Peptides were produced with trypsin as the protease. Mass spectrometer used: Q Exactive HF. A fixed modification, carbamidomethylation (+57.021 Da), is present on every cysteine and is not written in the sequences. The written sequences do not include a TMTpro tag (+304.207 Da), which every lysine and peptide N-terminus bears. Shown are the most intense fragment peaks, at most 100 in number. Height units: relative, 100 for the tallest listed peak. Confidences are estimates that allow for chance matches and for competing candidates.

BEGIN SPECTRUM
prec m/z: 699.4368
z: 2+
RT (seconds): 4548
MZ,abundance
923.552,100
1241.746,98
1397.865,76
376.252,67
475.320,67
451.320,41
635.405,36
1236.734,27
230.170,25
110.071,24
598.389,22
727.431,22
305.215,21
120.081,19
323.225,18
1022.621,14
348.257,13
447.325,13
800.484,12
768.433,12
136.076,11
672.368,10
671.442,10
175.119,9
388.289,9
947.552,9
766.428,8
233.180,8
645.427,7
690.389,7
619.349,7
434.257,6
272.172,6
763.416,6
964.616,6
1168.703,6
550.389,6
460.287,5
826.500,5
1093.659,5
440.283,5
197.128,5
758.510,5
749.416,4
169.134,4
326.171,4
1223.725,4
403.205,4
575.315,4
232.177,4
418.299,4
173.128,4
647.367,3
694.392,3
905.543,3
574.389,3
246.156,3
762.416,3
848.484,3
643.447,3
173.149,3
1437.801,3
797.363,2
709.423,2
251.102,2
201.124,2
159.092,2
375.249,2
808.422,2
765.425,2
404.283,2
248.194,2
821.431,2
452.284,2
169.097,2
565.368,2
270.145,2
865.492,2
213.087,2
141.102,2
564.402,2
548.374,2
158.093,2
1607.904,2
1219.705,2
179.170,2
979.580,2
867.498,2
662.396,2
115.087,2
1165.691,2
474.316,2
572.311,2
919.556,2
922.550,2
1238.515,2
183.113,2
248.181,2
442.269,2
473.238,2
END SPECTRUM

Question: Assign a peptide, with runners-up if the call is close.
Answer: AVPVEFK
Estimated confidence: 99%

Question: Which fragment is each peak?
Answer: y5+ = 923.55; precursor+ = 1397.87; b1+ = 376.25; b2+ = 475.32; y1+ = 451.32; y2+ = 598.39; y3+ = 727.43; intact tag = 305.22; imm(F) = 120.08; y6+ = 1022.62; a1+ = 348.26; a2+ = 447.33; b5+ = 800.48; b4+ = 671.44; b6+ = 947.55; y4+ = 826.50; internal VP = 197.13; internal VP-CO = 169.13; internal PVE = 326.17; y5-H2O+ = 905.54; a4+ = 643.45; y3-H2O+ = 709.42; a6+ = 919.56; internal PVEF = 473.24

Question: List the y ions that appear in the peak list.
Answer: y1, y2, y3, y4, y5 and y6.